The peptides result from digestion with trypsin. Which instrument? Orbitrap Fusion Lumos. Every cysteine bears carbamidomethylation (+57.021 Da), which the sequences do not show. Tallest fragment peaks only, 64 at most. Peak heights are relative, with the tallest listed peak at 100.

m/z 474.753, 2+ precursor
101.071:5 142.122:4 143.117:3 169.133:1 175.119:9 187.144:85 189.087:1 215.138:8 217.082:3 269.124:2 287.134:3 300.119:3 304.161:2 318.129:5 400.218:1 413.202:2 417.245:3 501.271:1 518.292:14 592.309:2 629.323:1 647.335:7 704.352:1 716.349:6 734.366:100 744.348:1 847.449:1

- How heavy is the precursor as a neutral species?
  947.491 Da, obtained as 2 × (m/z − 1.00728).

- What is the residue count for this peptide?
  8 residues in total.

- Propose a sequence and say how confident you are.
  {"TISETIER": "99%"}

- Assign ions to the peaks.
  175.12 -> y1 | 187.14 -> a2 | 189.09 -> SE-CO internal | 215.14 -> b2 | 217.08 -> SE internal | 287.13 -> y2-NH3 | 300.12 -> SET-H2O internal | 304.16 -> y2 | 318.13 -> SET internal | 400.22 -> y3-NH3 | 413.20 -> b4-H2O | 417.25 -> y3 | 501.27 -> y4-NH3 | 518.29 -> y4 | 629.32 -> y5-H2O | 647.34 -> y5 | 716.35 -> y6-H2O | 734.37 -> y6 | 847.45 -> y7

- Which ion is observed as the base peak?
  m/z 734.366 is labelled y6, which refers to the last 6 residues (SETIER), charge 1+.

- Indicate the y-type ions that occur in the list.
  y1, y2, y3, y4, y5, y6 and y7.

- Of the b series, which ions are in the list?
  b2.

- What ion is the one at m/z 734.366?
  The peak at m/z 734.366 is the ion y6, which here means the last 6 residues (SETIER), charge 1+.